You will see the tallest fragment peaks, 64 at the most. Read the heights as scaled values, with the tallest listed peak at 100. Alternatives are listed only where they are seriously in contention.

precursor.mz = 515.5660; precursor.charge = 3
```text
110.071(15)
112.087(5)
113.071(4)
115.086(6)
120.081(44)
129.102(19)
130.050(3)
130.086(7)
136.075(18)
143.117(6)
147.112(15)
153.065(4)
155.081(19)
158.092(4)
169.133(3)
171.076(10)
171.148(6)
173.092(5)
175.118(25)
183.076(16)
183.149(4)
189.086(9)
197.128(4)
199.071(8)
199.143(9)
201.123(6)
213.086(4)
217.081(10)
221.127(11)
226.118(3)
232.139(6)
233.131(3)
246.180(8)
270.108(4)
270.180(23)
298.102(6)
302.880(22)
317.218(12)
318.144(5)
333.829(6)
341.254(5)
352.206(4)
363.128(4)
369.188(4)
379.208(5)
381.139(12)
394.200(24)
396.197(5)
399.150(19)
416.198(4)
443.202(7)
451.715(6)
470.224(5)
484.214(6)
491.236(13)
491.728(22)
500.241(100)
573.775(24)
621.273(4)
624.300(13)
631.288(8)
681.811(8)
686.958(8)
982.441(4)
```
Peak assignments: 175.12 (y1 +R), 232.14 (y2 +G), 379.21 (y3 +F), 631.29 (y5 +DH), 394.20 (y6^2 +R), 451.72 (y7^2 +D), 500.24 (y8^2 +P), 573.78 (y9^2 +F), 624.30 (y10^2 +T), 681.81 (y11^2 +D), 183.08 (b2 +(pyro)-QA), 298.10 (b3 +D), 399.15 (b4 +T), 158.09 (y1-NH3), 443.20 (y7-NH3^2), 982.44 (y8-NH3), 491.24 (y8-H2O^2), 491.73 (y8-NH3^2), 381.14 (b4-H2O), 155.08 (a2), 270.11 (a3), 189.09 (internal DT-CO), 199.07 (internal DT-H2O), 213.09 (internal PD), 217.08 (internal DT), 369.19 (internal PDR), 484.21 (internal PDRD), 621.27 (internal PDRDH), 110.07 (immonium H), 112.09 (immonium R-NH3), 120.08 (immonium F)
Sequences that fit:
1. (pyro)-QADTFPDRDHFGR - secure
PTMs: cyclisation to pyroglutamate on the N-terminus
Molecular formula: C67H93N21O22
Monoisotopic mass: 1543.6804 Da
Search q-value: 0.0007
Protein's organism: Mus musculus
Residues the ladder does not order: Q1-A2, D9-H10

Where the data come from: This sample is of Mus musculus origin. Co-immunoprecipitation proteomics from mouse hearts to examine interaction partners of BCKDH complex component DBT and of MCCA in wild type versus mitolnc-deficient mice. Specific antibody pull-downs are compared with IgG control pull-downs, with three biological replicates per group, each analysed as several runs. Recorded for this sample: treatment: anti-MCCA antibody pull-down. Proteins were proteolysed with trypsin. Instrument: Q Exactive (fragmentation by HCD).